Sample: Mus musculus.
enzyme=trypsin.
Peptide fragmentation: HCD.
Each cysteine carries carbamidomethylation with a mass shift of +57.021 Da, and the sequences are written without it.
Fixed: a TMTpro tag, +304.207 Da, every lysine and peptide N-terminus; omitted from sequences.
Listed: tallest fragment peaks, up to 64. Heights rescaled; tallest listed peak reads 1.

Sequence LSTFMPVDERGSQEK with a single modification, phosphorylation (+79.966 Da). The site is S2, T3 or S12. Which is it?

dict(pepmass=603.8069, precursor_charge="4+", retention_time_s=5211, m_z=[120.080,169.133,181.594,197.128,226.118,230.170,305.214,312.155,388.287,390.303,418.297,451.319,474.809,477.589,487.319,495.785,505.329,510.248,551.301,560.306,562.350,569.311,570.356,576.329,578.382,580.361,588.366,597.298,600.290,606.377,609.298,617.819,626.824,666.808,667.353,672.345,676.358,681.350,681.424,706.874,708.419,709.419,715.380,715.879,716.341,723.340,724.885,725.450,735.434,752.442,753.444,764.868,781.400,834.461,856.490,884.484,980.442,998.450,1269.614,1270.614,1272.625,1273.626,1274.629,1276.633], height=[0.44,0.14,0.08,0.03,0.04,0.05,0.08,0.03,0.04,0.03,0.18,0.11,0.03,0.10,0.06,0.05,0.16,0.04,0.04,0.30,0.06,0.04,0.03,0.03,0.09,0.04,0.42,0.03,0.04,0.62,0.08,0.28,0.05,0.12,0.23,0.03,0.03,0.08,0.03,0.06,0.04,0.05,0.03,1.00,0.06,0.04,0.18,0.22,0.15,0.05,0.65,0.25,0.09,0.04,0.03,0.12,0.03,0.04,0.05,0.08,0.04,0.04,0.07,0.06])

The peptide is LSTFMPVDERGS(ph)QEK; the site is S12. The site that agrees with b3 at 606.377, b4 at 753.444 and y10^2 at 764.868 is S12 and not T3. Checked against b3 at 606.377, b4 at 753.444 and y10^2 at 764.868: S12 fits, no fit for S2.

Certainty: confident
Explained peaks: {"451.319": "y1", "580.361": "y2", "708.419": "y3", "609.298": "y7^2", "666.808": "y8^2", "716.341": "y9^2", "764.868": "y10^2", "510.248": "y10^3", "418.297": "b1", "505.329": "b2", "606.377": "b3", "753.444": "b4", "884.484": "b5", "562.350": "y2-18", "834.461": "y5-98", "495.785": "y6-98^2", "560.306": "y7-98^2", "600.290": "y7-18^2", "617.819": "y8-98^2", "667.353": "y9-98^2", "715.879": "y10-98^2", "781.400": "y11-98^2", "487.319": "b2-18", "588.366": "b3-18", "735.434": "b4-18", "390.303": "a1", "578.382": "a3", "725.450": "a4", "856.490": "a5", "169.133": "int(PV-28)", "197.128": "int(PV)", "312.155": "int(PVD)", "597.298": "int(PVDER)", "120.080": "imm F", "305.214": "whole tag"}